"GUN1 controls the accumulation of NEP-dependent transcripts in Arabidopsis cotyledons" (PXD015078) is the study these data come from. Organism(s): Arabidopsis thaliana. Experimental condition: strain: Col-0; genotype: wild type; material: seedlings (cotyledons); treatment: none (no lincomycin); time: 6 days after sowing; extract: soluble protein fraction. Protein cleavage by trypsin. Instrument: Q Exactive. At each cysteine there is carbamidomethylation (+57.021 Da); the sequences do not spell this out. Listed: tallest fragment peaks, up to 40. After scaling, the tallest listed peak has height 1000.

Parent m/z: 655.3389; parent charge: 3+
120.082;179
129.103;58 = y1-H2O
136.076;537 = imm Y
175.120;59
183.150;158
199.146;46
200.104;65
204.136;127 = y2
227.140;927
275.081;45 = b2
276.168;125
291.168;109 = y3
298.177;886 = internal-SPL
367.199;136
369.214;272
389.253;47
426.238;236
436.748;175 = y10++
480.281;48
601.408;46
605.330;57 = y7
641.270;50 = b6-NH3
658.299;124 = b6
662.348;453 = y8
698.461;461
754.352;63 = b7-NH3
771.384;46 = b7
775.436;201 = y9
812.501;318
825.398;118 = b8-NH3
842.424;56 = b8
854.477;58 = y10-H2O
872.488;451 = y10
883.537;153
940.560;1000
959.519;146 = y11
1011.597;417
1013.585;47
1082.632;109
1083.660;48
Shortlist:
- NCNVGLLAYSPLGGGSLSGK (prob. 99%)
Calculated monoisotopic mass: 1962.9833 Da
Error: +5.9 ppm
Share of listed intensity explained: 43%
Bonds covered: 11 of 19
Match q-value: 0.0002